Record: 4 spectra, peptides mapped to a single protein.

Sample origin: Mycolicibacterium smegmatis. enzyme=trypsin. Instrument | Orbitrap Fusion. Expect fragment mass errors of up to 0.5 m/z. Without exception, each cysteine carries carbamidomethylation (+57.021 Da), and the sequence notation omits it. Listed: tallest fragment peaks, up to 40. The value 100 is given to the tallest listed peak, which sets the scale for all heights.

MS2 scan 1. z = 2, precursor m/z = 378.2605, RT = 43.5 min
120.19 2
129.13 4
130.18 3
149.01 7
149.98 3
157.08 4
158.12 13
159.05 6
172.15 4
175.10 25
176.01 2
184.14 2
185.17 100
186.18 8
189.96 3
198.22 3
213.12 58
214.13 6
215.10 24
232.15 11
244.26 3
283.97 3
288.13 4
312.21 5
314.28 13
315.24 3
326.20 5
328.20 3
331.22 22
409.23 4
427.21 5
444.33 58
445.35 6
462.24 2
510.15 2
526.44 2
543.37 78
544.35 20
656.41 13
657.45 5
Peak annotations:
  175.10 y1 +R
  232.15 y2 +G
  331.22 y3 +V
  444.33 y4 +L
  543.37 y5 +V
  656.41 y6 +L
  213.12 b2 +VL
  312.21 b3 +V
  157.08 y1-H2O
  158.12 y1-NH3
  215.10 y2-NH3
  314.28 y3-NH3
  427.21 y4-NH3
  185.17 a2
  445.35 y4 isotope
  544.35 y5 isotope
  657.45 y6 isotope
Hits:
  VLVLVGR, probability 0.95

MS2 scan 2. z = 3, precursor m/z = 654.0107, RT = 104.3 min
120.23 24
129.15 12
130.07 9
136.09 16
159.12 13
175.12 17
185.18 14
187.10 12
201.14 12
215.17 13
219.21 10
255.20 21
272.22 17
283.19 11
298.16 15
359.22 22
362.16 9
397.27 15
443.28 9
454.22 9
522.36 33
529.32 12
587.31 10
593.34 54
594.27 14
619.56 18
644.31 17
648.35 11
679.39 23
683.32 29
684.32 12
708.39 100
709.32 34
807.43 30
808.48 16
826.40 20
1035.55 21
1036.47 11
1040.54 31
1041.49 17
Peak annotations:
  175.12 y1 +R
  272.22 y2 +P
  359.22 y3 +S
  522.36 y4 +Y
  593.34 y5 +A
  708.39 y6 +D
  807.43 y7 +V
  1035.55 y9 +DL
  185.18 b2 +SP
  298.16 b3 +L
  397.27 b4 +V
  454.22 b5 +G
  679.39 b7 +PQ
  826.40 b8 +F
  1040.54 b10 +VD
  255.20 y2-NH3
  648.35 prec-H2O 3+
  120.23 imm F
  136.09 imm Y
  594.27 y5 isotope
  709.32 y6 isotope
  1036.47 y9 isotope
  1041.49 b10 isotope
Hits:
  SPLVGPQFVDLVDAYSPR, probability 0.99

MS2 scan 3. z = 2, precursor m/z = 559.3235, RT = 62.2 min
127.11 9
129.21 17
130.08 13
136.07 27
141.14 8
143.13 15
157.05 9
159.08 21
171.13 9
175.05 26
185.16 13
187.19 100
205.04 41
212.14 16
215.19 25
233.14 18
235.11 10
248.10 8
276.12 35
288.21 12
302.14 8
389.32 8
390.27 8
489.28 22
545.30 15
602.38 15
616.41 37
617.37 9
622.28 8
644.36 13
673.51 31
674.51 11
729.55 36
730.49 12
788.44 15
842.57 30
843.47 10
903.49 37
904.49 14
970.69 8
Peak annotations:
  175.05 y1 +R
  545.30 y5
  616.41 y6 +A
  729.55 y7 +L
  842.57 y8 +L
  970.69 y10 +GA
  205.04 b2 +M(ox)G
  276.12 b3 +A
  389.32 b4 +L
  157.05 y1-H2O
  187.19 b2-H2O
  248.10 a3
  617.37 y6 isotope
  730.49 y7 isotope
  843.47 y8 isotope
Hits:
  M(ox)GALLASVIAR, probability 0.99

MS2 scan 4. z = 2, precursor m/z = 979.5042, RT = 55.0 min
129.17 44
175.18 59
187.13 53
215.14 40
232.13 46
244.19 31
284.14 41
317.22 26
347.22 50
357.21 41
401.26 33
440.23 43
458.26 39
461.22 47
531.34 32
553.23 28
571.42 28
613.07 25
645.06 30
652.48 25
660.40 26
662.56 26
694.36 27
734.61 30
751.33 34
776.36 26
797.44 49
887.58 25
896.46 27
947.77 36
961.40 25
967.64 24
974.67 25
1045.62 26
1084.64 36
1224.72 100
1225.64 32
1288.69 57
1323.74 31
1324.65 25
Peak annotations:
  175.18 y1 +R
  317.22 y3 +AA
  531.34 y5 +TI
  660.40 y6 +E
  797.44 y7 +H
  896.46 y8 +V
  1084.64 y10 +ST
  1288.69 y12 +GM(ox)
  645.06 y12 2+
  694.36 y13 2+ +V
  215.14 b2 +TL
  458.26 b5 +GAD
  571.42 b6 +L
  961.40 b10
  440.23 b5-H2O
  553.23 b6-H2O
  652.48 b7-H2O
  187.13 a2
  244.19 a3
Hits:
  TLGADLVGM(ox)STVHETIAAR, probability 0.99

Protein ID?
Purine nucleoside phosphorylase (MSMEG_1701, A0QT39).

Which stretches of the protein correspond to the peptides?
VLVLVGR (78-84), SPLVGPQFVDLVDAYSPR (142-159), TLGADLVGMSTVHETIAAR (195-213), MGALLASVIAR (253-263).

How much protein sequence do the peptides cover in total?
Residue count: 55 covered of 264 total (21%).